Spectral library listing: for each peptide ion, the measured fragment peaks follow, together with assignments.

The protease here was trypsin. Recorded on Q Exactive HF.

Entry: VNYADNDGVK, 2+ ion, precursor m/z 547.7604
[
995.434	23 (y9)
978.410	17 (y9-NH3)
881.398	59 (y8)
718.339	76 (y7)
648.293	11
647.298	51 (y6)
532.274	28 (y5)
494.481	9
418.227	16 (y4)
416.140	16 (internal ADND)
403.198	15
358.175	18
332.162	27
305.131	10
303.202	46 (y3)
250.117	23
230.080	12
214.119	100 (b2)
212.837	24
209.241	12
207.113	11
197.092	43 (b2-NH3)
186.123	13 (a2)
169.097	40
147.113	22 (y1)
145.756	9
136.076	41 (immonium Y)
130.087	19 (y1-NH3)
129.102	21 (y1-H2O)
]
Estimated confidence: 0.99

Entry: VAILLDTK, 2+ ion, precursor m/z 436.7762
[
702.444	23 (y6)
646.379	15
589.359	32 (y5)
513.326	15
476.272	21 (y4)
380.040	20
363.185	17 (y3)
280.190	18
248.160	52 (y2)
244.202	19
227.176	43
213.009	24
210.951	19
207.424	11
201.123	59
199.180	19
194.118	100
187.267	14
171.113	26 (b2)
168.473	13
157.134	12
152.107	23
147.114	15 (y1)
143.118	40 (a2)
130.087	21 (y1-NH3)
129.103	37 (y1-H2O)
119.049	18
]
Estimated confidence: 0.99

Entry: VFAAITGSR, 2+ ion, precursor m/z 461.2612
[
822.431	27
709.324	67
692.302	3
691.317	9
675.378	100 (y7)
657.367	4 (y7-H2O)
652.306	5
604.340	33 (y6)
579.324	4
551.257	5
533.304	24 (y5)
478.196	2
436.230	39
420.220	26 (y4)
419.200	2
403.193	11 (y4-NH3)
319.173	9 (y3)
318.181	15 (b3)
302.145	5 (y3-NH3)
290.149	7 (internal FAA)
270.181	2
256.165	4 (internal AAI)
247.144	32 (b2)
245.126	3 (y2-NH3)
236.516	2
220.152	6
219.145	70
215.125	8
213.160	11
191.118	5
187.144	3
185.165	51
175.119	17 (y1)
171.113	2
158.092	7 (y1-NH3)
157.122	3
143.100	4
120.081	89 (immonium F)
115.087	4
112.087	2 (immonium R-NH3)
]
Estimated confidence: 0.99